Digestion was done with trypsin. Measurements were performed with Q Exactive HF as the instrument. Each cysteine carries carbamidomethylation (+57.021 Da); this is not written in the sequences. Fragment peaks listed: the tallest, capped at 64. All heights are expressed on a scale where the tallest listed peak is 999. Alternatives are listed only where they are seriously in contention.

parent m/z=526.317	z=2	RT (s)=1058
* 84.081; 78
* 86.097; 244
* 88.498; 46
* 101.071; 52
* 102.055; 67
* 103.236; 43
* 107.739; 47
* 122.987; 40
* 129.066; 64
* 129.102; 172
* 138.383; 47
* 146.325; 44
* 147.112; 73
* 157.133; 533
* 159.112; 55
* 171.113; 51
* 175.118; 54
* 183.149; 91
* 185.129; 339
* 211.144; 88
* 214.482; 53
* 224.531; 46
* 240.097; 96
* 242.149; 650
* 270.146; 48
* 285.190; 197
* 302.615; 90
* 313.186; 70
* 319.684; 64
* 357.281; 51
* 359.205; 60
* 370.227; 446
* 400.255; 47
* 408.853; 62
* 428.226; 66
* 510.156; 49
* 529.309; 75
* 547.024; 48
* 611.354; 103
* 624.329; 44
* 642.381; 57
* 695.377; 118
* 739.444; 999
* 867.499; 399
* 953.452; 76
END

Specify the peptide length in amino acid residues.
Its length is 10 residues.

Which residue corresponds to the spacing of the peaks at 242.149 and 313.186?
Observed difference: 71.037. Matching residue: alanine (A). Residue mass: 71.037.

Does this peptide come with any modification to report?
No.

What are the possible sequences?
#1 ALGAPIERPK 99%

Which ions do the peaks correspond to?
147.112 [y(1) +K]; 529.309 [y(4) +ERP]; 642.381 [y(5) +I]; 739.444 [y(6) +P]; 370.227 [y(6)^2]; 867.499 [y(8) +GA]; 185.129 [b(2) +AL]; 242.149 [b(3) +G]; 313.186 [b(4) +A]; 129.102 [y(1)-H2O]; 157.133 [a(2)]; 285.190 [a(4)]; 101.071 [int GA-CO]; 129.066 [int GA]; 171.113 [int LG]; 183.149 [int PI-CO]; 211.144 [int PI]; 84.081 [imm. K-NH3]; 86.097 [imm. L/I]; 102.055 [imm. E]

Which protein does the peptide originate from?
Citrate synthase (ASPBRDRAFT_45597, A0A1L9UC89), residues 450 to 459.

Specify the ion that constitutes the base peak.
Ion y(6) is the peak at m/z 739.444: the last 6 residues (PIERPK), charge 1+.

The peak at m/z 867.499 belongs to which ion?
The peak at m/z 867.499 belongs to y(8), i.e. the last 8 residues (GAPIERPK), charge 1+.

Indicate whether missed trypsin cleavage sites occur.
No, none.